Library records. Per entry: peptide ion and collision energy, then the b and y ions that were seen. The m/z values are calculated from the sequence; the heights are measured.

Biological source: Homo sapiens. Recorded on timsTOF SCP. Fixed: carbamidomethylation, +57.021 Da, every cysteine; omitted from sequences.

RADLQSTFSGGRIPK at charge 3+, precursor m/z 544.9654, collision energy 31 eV
456.26 52.9 "b4"
481.77 66.4 "y9 2+"
525.29 81.4 "y10 2+"
584.32 57.1 "b5"
638.82 86.4 "b12 2+"
671.35 69.3 "b6"
695.37 100.0 "b13 2+"
714.43 65.7 "y7"
772.39 65.0 "b7"

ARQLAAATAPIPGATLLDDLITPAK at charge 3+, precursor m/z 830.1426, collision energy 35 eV
315.20 33.1 "y3"
476.27 39.0 "b10 2+"
532.81 100.0 "b11 2+"
682.40 66.8 "b7"
695.89 42.4 "b15 2+"
712.90 50.0 "y14 2+"
757.45 34.3 "y7"
872.47 19.8 "y8"
1064.62 23.8 "b11"

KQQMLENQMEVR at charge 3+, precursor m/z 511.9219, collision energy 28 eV
274.19 57.8 "y2"
315.18 51.3 "b5 2+"
385.22 75.5 "b3"
403.23 100.0 "y3"
500.75 38.1 "b8 2+"
516.26 28.0 "b4"
534.27 25.4 "y4"
629.34 26.2 "b5"
662.33 38.9 "y5"
758.39 19.5 "b6"
776.37 58.1 "y6"
872.43 25.1 "b7"
905.41 10.6 "y7"
1000.49 17.4 "b8"

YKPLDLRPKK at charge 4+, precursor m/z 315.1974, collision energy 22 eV
321.23 29.2 "y5 2+"
372.26 40.3 "y3"
389.22 17.4 "b3"
435.28 100.0 "y7 2+"
483.81 68.8 "y8 2+"
641.45 43.8 "y5"
756.47 43.1 "y6"
869.56 31.9 "y7"

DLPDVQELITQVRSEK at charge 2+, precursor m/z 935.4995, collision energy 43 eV
326.17 100.0 "b3"
363.19 74.1 "y3"
540.27 66.4 "b5"
797.37 34.5 "b7"
847.46 68.9 "y7"
910.45 20.7 "b8"
960.55 8.6 "y8"
1073.63 44.0 "y9"

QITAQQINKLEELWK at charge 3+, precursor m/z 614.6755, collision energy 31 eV
343.20 85.7 "b3"
414.23 81.6 "b4"
446.28 100.0 "y3"
473.27 81.6 "y7 2+"
575.32 66.3 "y4"
586.84 78.6 "y9 2+"
650.87 73.5 "y10 2+"
670.35 61.2 "b6"
704.36 24.5 "y5"
714.90 69.4 "y11 2+"
750.41 95.9 "y12 2+"
755.42 81.6 "b13 2+"
800.94 90.8 "y13 2+"
817.45 62.3 "y6"
945.54 63.3 "y7"
1059.58 37.7 "y8"
1172.67 40.8 "y9"

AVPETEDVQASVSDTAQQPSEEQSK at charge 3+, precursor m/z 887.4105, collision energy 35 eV
397.21 60.6 "b4"
402.69 75.8 "y7 2+"
466.72 57.6 "y8 2+"
491.25 65.5 "y4"
498.26 63.0 "b5"
530.75 94.5 "y9 2+"
566.27 64.8 "y10 2+"
616.79 51.5 "y11 2+"
620.29 50.3 "y5"
707.32 70.3 "y6"
742.33 36.4 "b7"
804.37 100.0 "y7"
810.87 38.2 "y15 2+"
841.39 46.1 "b8"
910.42 58.2 "y17 2+"
932.43 64.3 "y8"
969.45 37.6 "b9"
1040.49 24.2 "b10"
1060.49 40.6 "y9"
1127.52 27.9 "b11"
1131.53 6.1 "y10"

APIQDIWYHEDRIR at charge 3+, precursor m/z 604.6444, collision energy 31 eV
288.20 25.1 "y2"
410.24 54.6 "b4"
444.30 23.9 "y3"
494.75 36.3 "y7 2+"
525.27 23.1 "b5"
559.33 19.9 "y4"
587.79 33.1 "y8 2+"
638.35 30.7 "b6"
644.33 42.2 "y9 2+"
688.37 22.7 "y5"
701.85 67.3 "y10 2+"
762.87 35.9 "b12 2+"
765.88 68.1 "y11 2+"
822.42 100.0 "y12 2+"
824.43 45.4 "b7"
825.43 39.0 "y6"
870.94 42.2 "y13 2+"
988.50 12.7 "y7"

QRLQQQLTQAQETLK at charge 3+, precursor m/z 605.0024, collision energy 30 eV
285.17 28.5 "b2"
327.69 70.9 "b5 2+"
361.24 34.9 "y3"
391.72 66.8 "b6 2+"
398.25 59.3 "b3"
448.26 62.2 "b7 2+"
459.75 63.4 "y8 2+"
490.29 64.6 "y4"
498.78 47.7 "b8 2+"
516.29 30.2 "y9 2+"
526.31 78.5 "b4"
618.35 48.8 "y5"
654.37 44.2 "b5"
689.38 82.6 "y6"
726.88 34.9 "b12 2+"
777.41 73.2 "b13 2+"
782.43 43.6 "b6"
817.44 100.0 "y7"
895.51 66.3 "b7"
918.49 36.0 "y8"
1031.57 33.1 "y9"
1159.63 41.3 "y10"

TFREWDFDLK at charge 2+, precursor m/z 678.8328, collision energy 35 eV
260.20 57.5 "y2"
375.22 32.5 "y3"
405.22 28.5 "b3"
522.29 72.5 "y4"
534.27 50.5 "b4"
637.32 24.5 "y5"
720.35 100.0 "b5"
835.37 74.5 "b6"
952.44 50.0 "y7"
982.44 29.0 "b7"
1097.47 28.5 "b8"
1210.55 6.0 "b9"

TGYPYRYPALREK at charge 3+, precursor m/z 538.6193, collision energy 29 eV
322.14 45.2 "b3"
357.22 4.8 "y6 2+"
545.34 37.8 "y4"
598.33 38.8 "y9 2+"
616.38 39.4 "y5"
646.86 100.0 "y10 2+"
728.39 44.7 "y11 2+"
738.36 29.8 "b6"
756.90 78.2 "y12 2+"
876.49 25.5 "y7"